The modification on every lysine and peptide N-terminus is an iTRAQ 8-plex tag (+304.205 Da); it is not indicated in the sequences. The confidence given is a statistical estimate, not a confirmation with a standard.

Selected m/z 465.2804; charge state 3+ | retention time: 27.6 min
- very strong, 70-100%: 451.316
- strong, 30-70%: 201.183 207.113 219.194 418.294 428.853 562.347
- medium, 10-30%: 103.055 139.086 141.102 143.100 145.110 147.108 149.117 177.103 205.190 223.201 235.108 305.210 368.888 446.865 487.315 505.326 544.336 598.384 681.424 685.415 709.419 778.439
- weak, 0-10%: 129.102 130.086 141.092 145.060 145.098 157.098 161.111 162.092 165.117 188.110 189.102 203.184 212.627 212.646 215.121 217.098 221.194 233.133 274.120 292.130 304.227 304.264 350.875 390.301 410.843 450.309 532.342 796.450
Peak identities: 274.120 int(SGF-H2O) | 292.130 int(SGF) | 305.210 cleaved tag | 390.301 a1 | 418.294 b1 | 451.316 y1 | 487.315 b2-H2O | 505.326 b2 | 544.336 b3-H2O | 562.347 b3 | 598.384 y2 | 681.424 a4 | 685.415 y3 | 709.419 b4 | 778.439 b5-H2O | 796.450 b5
Best hit: LSGFSFK
Estimated confidence: 0.99
Competing matches: n/a
PTMs: only the fixed ones; Formula: C52[13C]14H104N14[15N]2O16; Explained intensity: 44%; Cleavages seen: 6 of 6; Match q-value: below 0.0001; From protein: Myristoylated alanine-rich C-kinase substrate (A0A3Q1FGA3); Protein positions: 133-139; Observed mass: 1392.819 Da; Residues the ladder does not order: none

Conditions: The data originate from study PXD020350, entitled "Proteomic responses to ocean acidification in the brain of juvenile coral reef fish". Sample species: Acanthochromis polyacanthus. Conditions of this sample: material: whole brain; time: juvenile, 5 weeks old; extract: protein, tryptic peptides, SCX fractionated; mixed channels: control and elevated CO2 (short-term, long-term, inter-generational) for sensitive and tolerant parental phenotypes. The proteins underwent trypsin digestion. Which instrument? Q Exactive HF.